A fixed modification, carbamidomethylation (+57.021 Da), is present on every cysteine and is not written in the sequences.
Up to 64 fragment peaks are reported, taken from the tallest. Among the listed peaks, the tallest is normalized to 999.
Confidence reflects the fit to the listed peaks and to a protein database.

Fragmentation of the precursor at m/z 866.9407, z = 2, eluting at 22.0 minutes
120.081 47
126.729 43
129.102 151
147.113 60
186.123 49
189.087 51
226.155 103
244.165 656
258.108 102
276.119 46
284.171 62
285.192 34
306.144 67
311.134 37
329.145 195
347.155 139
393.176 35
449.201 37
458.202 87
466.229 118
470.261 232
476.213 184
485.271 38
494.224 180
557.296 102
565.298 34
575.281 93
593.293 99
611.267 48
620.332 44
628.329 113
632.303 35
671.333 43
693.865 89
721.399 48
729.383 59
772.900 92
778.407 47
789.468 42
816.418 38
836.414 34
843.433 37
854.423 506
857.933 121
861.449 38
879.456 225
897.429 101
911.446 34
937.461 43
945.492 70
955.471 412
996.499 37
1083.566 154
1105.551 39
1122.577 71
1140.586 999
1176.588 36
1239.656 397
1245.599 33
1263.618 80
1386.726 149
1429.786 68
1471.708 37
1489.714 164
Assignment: TSSAFVGKTPEASPEPK, 0.99
Calculated mass: 1731.8679 Da
Precursor error: -0.6 ppm
Matched intensity: 89%
Bond coverage: 14 of 16
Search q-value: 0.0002
Species: Homo sapiens
Neutral mass: 1731.867 Da
Labelled peaks: 1140.586 (y11), 244.165 (y2), 854.423 (y8), 955.471 (y9), 1239.656 (y12), 470.261 (y4), 879.456 (b9), 329.145 (b4-H2O), 476.213 (b5-H2O), 494.224 (b5), 1489.714 (b15), 1083.566 (y10), 129.102 (y1-H2O), 1386.726 (y13), 347.155 (b4), 857.933 (prec-H2O²⁺), 466.229 (a5), 628.329 (y6), 226.155 (y2-H2O), 557.296 (y5), 258.108 (b3-H2O), 593.293 (b6), 575.281 (b6-H2O), 772.900 (y15²⁺), 693.865 (y13²⁺), 1263.618 (b13), 1122.577 (y11-H2O), 306.144 (internal SAF), 147.113 (y1), 729.383 (y14²⁺), 189.087 (b2), 186.123 (internal GK), 611.267 (internal PEASPE), 120.081 (immonium F), 778.407 (b8), 276.119 (b3), 620.332 (y12²⁺), 937.461 (y9-H2O), 1105.551 (b11), 861.449 (b9-H2O), 816.418 (y16²⁺), 1471.708 (b15-H2O), 1176.588 (b12), 393.176 (internal SSAF), 565.298 (a6), 836.414 (y8-H2O), 285.192 (internal VGK), 1245.599 (b13-H2O)

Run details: The sample under study is from Homo sapiens. Sample details: material: right atrium biopsy; clinical group: mitral valve regurgitation; fraction: 11. The enzyme used for digestion was trypsin. Run on Q Exactive, fragmented with HCD.